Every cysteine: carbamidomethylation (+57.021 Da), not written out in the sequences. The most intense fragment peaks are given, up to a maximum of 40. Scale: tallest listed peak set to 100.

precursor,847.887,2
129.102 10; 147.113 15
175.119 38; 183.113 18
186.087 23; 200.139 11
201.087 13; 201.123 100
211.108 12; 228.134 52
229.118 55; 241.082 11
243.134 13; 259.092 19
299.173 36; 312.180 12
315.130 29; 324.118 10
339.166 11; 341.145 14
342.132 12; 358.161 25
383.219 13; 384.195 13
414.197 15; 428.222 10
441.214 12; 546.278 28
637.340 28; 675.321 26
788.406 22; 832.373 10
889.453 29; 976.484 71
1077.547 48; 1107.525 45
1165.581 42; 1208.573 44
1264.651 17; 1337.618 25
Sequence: DLEETMSTLEYAHR
How sure: 99%
Elemental formula: C71H111N19O27S | Calculated monoisotopic mass: 1693.7618 Da | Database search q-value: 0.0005 | Observed mass: 1693.759 Da
Peak assignments:
* 175.12 = y1 +R
* 312.18 = y2 +H
* 383.22 = y3 +A
* 546.28 = y4 +Y
* 675.32 = y5 +E
* 788.41 = y6 +L
* 889.45 = y7 +T
* 976.48 = y8 +S
* 1107.53 = y9 +M
* 1208.57 = y10 +T
* 1337.62 = y11 +E
* 229.12 = b2 +DL
* 358.16 = b3 +E
* 211.11 = b2-H2O
* 201.12 = a2
* 241.08 = int(EE-H2O)
* 243.13 = int(LE)
* 259.09 = int(EE)

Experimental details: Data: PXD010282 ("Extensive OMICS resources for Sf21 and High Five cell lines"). The study covers Spodoptera frugiperda and Trichoplusia ni. The digesting enzyme was trypsin. Multiply charged fragments may be listed at their singly charged m/z, since the data were charge-deconvoluted.